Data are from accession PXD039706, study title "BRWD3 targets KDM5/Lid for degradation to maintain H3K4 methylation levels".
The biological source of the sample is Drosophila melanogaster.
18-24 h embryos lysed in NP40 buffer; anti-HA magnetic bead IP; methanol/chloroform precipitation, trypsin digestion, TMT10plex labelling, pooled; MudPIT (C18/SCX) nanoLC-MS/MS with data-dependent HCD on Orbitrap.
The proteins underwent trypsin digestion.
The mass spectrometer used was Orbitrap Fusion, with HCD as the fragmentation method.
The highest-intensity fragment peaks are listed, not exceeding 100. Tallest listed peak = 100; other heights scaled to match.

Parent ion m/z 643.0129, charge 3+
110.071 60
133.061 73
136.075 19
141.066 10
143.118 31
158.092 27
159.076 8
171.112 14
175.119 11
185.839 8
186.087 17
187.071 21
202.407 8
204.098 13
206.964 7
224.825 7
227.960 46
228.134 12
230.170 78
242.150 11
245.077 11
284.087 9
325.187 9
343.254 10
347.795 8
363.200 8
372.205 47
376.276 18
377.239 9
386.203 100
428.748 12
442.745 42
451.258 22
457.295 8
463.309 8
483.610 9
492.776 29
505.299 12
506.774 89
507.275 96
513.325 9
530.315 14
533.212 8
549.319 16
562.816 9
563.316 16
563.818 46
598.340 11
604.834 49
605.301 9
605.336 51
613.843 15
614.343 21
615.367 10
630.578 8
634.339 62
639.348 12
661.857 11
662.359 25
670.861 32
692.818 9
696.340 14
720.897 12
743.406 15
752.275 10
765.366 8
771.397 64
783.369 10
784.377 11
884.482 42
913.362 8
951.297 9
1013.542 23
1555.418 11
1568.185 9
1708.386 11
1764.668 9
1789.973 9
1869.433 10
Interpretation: [TMT6plex]-FEQHIQELQEQIR (very likely)
PTMs: a TMT 6/10/11-plex tag on the N-terminus | Chemical formula: C82[13C]4H136N23[15N]O26 | Calculated mass: 1926.0162 Da | Precursor error: +0.3 ppm | Intensity explained: 39% | Protein: Coiled-coil domain-containing protein 22 homolog (CG9951, Q9VVB4) | Order taken from the database: E2-Q3, E7-I12
Marked peaks: immonium H 110.071, y1-NH3+ 158.092, y1+ 175.119, whole tag 230.170, b1+ 377.239, b4++ 386.203, b5++ 442.745, b6++ 506.774, b6++ iso1 507.275, b3+ 634.339, a4+ 743.406, b4+ 771.397, b5+ 884.482